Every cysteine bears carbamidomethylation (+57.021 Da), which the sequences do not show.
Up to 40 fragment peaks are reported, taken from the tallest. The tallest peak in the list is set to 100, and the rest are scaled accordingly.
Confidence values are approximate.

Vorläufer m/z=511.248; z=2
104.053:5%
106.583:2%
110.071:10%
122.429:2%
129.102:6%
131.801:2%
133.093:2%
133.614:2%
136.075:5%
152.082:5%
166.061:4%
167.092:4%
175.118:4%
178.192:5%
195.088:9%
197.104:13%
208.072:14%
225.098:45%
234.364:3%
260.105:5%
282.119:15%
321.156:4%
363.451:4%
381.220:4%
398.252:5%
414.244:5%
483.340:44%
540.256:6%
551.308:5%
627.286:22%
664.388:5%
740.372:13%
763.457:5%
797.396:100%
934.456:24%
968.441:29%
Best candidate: SHGLSMAYR
Assignment confidence: high, 99%
Formula: C43H68N14O13S | Calculated monoisotopic mass: 1020.4811 Da | Intensity explained: 64% | Bond coverage: 6 of 8 | Residues the ladder does not order: M6-Y8
Interpreted peaks: 104.053 -> imm M, 110.071 -> imm H, 136.075 -> imm Y, 167.092 -> internal HG-CO, 175.118 -> y1, 195.088 -> internal HG, 197.104 -> a2, 225.098 -> b2, 282.119 -> b3, 321.156 -> y2-NH3, 540.256 -> y4, 627.286 -> y5, 740.372 -> y6, 797.396 -> y7, 934.456 -> y8

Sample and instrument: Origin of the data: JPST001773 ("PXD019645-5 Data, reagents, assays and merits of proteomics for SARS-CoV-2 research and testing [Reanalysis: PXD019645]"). Proteins were digested with trypsin. Acquired on Orbitrap Fusion Lumos.